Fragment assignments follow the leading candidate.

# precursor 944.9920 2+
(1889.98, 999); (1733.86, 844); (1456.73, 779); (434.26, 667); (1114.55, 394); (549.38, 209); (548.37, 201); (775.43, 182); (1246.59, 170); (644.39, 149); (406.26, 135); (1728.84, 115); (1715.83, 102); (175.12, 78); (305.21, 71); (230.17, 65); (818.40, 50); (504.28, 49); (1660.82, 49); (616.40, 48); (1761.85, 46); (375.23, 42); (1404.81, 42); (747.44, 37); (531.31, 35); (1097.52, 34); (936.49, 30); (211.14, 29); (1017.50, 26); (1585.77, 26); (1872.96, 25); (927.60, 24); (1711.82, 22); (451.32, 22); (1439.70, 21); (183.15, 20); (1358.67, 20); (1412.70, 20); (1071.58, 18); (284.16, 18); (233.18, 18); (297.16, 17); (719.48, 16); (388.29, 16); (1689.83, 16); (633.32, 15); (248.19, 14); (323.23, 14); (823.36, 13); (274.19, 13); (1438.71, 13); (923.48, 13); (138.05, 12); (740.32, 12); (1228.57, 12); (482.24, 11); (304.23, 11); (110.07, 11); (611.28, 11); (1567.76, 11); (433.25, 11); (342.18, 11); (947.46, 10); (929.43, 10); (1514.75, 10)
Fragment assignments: y(1) 175.12, y(2) 274.19, int. PAQ 297.16, cleaved tag 305.21, int. PIM 342.18, y(3) 375.23, a(1) 406.26, b(1) 434.26, int. PAQGQ 482.24, y(4) 504.28, b(2) 531.31, int. PAQGQE 611.28, a(3) 616.40, y(5) 633.32, b(3) 644.39, a(4) 747.44, b(4) 775.43, y(7) 818.40, y(8)-NH3 929.43, y(9) 1017.50, b(7) 1071.58, y(10)-NH3 1097.52, y(10) 1114.55, y(11)-NH3 1228.57, y(12) 1358.67, b(11) 1514.75
Interpretation: [TMTpro]-EPIMPAQGQEETVR [0.99]
Modified residues: a TMTpro tag on the N-terminus; Elemental formula: C74[13C]7H134N20[15N]2O27S; Calculated monoisotopic mass: 1887.9685 Da; Share of listed intensity explained: 34%; Protein: Lipoma-preferred partner (LPP, A0A9F5IGW1); Position in protein: 522-535; Organism: Python bivittatus

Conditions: Source organism: Python bivittatus. The sample: material: heart ventricle tissue; mixed: pooled feeding timepoints (TMT multiplex). Protease: trypsin. Mass spectrometer: Q Exactive HF-X. Multiply charged fragments may be listed at their singly charged m/z, since the data were charge-deconvoluted.